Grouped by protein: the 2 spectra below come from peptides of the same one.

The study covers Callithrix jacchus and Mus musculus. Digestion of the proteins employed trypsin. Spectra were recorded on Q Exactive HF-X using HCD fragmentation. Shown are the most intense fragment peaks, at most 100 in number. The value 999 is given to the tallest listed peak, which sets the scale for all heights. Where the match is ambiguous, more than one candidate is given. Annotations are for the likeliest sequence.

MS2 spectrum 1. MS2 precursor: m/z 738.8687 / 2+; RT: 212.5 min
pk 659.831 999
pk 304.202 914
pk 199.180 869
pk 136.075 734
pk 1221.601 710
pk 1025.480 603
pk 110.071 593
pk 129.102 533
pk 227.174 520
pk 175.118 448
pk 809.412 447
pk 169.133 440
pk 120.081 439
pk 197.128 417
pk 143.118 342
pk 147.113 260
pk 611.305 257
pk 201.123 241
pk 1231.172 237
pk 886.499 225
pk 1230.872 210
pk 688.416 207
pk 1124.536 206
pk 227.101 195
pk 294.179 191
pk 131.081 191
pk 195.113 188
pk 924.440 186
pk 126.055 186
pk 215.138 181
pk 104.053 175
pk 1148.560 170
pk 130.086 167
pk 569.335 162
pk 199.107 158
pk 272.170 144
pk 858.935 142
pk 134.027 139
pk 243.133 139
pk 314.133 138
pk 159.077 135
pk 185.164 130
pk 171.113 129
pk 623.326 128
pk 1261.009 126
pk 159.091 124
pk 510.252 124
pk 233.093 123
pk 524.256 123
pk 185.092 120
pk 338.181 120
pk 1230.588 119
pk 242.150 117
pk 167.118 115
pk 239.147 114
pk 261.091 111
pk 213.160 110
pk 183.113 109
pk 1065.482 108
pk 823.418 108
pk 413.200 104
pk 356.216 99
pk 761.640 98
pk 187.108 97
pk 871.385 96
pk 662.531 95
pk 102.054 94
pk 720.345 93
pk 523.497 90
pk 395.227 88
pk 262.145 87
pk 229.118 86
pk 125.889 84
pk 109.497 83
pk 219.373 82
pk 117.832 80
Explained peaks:
175.118 y1+
338.181 y2+
524.256 y3+
623.326 y4+
809.412 y5+
924.440 y6+
1025.480 y7+
1124.536 y8+
1221.601 y9+
611.305 y9++
659.831 y10++
159.077 b2+
131.081 a2+
294.179 int PPV
395.227 int PPVT
413.200 int PVTD
510.252 int PPVTD
136.075 imm(Y)
159.091 imm(W)
Ranking:
1. SAPPVTDWVWYR | firm

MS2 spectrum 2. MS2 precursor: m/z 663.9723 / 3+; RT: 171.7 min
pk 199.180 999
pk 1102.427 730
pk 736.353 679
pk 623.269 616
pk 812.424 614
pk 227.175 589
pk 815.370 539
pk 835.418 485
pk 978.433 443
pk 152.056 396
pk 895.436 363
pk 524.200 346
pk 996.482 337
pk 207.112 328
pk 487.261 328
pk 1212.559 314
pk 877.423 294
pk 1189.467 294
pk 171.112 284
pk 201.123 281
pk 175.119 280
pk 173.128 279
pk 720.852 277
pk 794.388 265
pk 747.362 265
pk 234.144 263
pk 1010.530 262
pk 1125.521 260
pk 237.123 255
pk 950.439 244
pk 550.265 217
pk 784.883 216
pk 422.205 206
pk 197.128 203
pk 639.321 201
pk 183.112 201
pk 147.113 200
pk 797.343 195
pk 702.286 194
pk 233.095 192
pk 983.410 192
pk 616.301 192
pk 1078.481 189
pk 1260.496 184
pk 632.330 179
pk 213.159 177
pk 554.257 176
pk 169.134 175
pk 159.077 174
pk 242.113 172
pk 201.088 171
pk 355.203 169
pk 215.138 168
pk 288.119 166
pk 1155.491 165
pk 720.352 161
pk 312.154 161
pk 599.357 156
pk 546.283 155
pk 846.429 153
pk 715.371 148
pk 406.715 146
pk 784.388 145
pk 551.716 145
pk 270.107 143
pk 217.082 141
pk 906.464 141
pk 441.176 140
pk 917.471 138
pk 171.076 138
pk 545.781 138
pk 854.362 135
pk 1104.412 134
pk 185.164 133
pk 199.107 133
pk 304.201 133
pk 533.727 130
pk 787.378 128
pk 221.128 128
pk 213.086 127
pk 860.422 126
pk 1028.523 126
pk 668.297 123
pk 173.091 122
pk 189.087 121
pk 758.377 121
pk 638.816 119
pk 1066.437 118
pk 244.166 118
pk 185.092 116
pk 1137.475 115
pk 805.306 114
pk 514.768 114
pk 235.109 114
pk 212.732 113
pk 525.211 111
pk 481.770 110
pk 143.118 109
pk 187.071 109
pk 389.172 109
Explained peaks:
147.113 y1+
234.144 y2+
524.200 y4+
623.269 y5+
736.353 y6+
835.418 y7+
906.464 y8+
441.176 b4+
554.257 b5+
668.297 b6+
797.343 b7+
854.362 b8+
983.410 b9+
1155.491 b11+
173.091 y3-H2O++
1066.437 b10-H2O+
533.727 b10-H2O++
1137.475 b11-H2O+
Ranking:
1. SSEHINEGETAVLVC[Carboxymethyl]ESK | firm

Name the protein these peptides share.
Basigin (BSG, A0A8I3W5M0, Callithrix jacchus).

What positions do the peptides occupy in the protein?
SSEHINEGETAVLVCESK (228-245), SAPPVTDWVWYR (246-257).

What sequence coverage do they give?
Coverage = 30/403 residues = 7%.